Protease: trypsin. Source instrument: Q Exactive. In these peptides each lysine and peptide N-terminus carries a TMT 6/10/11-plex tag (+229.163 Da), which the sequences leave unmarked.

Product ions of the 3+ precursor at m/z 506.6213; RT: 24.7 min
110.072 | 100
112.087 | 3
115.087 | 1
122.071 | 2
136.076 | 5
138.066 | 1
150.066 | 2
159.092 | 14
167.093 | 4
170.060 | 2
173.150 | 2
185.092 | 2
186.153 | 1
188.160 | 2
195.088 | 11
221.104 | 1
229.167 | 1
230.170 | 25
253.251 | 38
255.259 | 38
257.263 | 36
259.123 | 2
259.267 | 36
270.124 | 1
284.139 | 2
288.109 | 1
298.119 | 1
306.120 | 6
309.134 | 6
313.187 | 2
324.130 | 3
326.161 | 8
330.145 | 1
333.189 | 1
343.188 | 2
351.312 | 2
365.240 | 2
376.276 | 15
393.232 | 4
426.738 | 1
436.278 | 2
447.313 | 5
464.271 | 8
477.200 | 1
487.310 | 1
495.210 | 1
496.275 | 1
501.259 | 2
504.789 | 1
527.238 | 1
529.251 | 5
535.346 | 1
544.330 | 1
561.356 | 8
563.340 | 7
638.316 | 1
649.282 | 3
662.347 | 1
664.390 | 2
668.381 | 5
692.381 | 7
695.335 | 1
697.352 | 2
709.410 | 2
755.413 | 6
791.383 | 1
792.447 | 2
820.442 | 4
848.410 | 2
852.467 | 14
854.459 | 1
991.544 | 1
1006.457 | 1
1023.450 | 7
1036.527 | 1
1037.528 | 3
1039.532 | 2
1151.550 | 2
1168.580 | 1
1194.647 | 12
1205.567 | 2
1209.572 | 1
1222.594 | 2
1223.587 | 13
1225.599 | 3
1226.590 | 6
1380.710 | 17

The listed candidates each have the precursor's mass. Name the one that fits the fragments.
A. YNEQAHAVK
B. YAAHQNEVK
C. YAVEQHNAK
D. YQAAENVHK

C fits best. Matched b and y ions stand at 2 for A, 3 for B, 8 for C and 2 for D.

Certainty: 0.99
Ion assignments:
110.072	Imm-H
136.076	Imm-Y
230.170	tag ion
365.240	a1
376.276	y1
393.232	b1
436.278	a2
447.313	y2
464.271	b2
535.346	a3
544.330	y3-NH3
561.356	y3
563.340	b3
664.390	a4
692.381	b4
792.447	a5
820.442	b5